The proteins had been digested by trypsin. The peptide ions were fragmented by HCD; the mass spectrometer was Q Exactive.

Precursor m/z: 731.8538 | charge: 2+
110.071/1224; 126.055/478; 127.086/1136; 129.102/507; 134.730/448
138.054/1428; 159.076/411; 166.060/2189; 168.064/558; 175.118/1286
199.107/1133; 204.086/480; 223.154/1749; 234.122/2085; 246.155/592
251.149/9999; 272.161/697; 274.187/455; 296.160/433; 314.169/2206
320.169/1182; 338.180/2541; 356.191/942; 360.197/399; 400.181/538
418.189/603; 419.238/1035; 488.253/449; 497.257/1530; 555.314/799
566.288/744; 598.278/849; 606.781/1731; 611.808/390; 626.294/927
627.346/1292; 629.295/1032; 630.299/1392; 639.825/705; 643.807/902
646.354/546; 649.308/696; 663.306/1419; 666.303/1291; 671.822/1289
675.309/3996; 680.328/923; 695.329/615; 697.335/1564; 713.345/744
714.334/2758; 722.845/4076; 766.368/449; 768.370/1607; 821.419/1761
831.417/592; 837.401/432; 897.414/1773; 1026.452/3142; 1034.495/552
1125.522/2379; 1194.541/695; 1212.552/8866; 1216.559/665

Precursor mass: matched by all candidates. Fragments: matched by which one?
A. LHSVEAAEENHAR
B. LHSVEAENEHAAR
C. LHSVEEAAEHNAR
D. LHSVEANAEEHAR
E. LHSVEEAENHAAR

Option C: LHSVEEAAEHNAR.

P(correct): 99%
Labelled peaks: [(251.149, "b2"), (1212.552, "y11"), (722.845, "precursor-H2O(2+)"), (675.309, "y12(2+)"), (1026.452, "y9"), (338.180, "b3"), (1125.522, "y10"), (897.414, "y8"), (223.154, "a2"), (606.781, "y11(2+)"), (768.370, "y7"), (697.335, "y6"), (497.257, "y4"), (666.303, "y12-H2O(2+)"), (175.118, "y1"), (110.071, "immonium H"), (320.169, "b3-H2O"), (419.238, "b4-H2O"), (626.294, "y5"), (566.288, "b5"), (1194.541, "y11-H2O"), (695.329, "b6"), (246.155, "y2"), (766.368, "b7"), (837.401, "b8"), (360.197, "y3")]